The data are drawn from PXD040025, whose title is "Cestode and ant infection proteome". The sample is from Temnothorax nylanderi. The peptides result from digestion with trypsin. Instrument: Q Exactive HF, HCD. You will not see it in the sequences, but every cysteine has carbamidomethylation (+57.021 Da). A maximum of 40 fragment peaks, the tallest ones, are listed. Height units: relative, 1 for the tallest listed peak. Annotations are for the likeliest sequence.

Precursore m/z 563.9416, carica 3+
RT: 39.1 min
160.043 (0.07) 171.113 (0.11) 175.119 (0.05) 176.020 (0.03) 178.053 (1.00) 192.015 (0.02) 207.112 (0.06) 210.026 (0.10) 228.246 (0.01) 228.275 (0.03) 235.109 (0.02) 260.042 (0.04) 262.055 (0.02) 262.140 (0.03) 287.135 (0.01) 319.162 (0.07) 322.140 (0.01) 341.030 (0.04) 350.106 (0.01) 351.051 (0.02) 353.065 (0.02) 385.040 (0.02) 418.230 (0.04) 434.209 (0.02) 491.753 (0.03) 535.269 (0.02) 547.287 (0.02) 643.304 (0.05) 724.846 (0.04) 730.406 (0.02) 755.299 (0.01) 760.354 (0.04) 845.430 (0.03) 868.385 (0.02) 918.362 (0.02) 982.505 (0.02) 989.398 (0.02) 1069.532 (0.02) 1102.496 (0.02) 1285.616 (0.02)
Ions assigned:
b2: 171.113
y2: 262.140
y3: 319.162
internal-AYS: 322.140
y4: 418.230
y9²⁺: 491.753
y10²⁺: 535.269
y12²⁺: 643.304
y13²⁺: 724.846
y7: 730.406
y14²⁺: 760.354
y8: 845.430
y9: 982.505
y10: 1069.532
y12: 1285.616
Suggested sequence: AVAYSESHDQALVGDK (very strong, 99%)
Modified residues: none
Formula: C72H112N20O27
Calculated mass: 1688.8006 Da
Intensity explained: 24%
Cleavages seen: 10 of 15
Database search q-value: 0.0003
Measured neutral mass: 1688.803 Da